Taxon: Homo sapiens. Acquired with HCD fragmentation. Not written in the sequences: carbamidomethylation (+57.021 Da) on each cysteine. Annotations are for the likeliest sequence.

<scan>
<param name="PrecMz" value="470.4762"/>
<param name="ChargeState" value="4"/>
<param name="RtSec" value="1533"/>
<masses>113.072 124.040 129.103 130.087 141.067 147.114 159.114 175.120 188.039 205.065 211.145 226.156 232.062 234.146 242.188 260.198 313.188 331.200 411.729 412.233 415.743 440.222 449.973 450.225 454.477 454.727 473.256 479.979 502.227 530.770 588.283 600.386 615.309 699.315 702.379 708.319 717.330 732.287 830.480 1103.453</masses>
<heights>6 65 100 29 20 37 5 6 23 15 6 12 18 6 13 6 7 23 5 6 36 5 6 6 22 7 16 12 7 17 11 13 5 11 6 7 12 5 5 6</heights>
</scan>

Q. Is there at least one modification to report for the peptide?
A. Yes, the peptide is modified: oxidation on M2.

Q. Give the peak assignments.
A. 129.10 y1-H2O+, 130.09 y1-NH3+, 141.07 b2-CH4SO+, 147.11 y1+, 205.07 b2+, 234.15 y2+, 313.19 y3-H2O+, 331.20 y3+, 415.74 y7++, 454.48 precursor-CH4SO++++, 454.73 precursor-CH4SO++++ isotope, 473.26 y8++, 502.23 internal DTER, 530.77 y9++, 588.28 y10++, 600.39 y5+, 708.32 y12-H2O++, 717.33 y12++, 830.48 y7+

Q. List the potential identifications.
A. GM(+15.99)LKEEDDDTERLPSK
Confidence in the match: 99%

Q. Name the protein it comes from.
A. Protein canopy homolog 4 (CNPY4, Q8N129), residues 22 to 37.

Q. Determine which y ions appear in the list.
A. y1, y2, y3, y5, y7, y8, y9, y10 and y12.

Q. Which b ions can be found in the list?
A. b2.

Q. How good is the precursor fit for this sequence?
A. The m/z calculates to 470.4742, so the error is +4.3 ppm.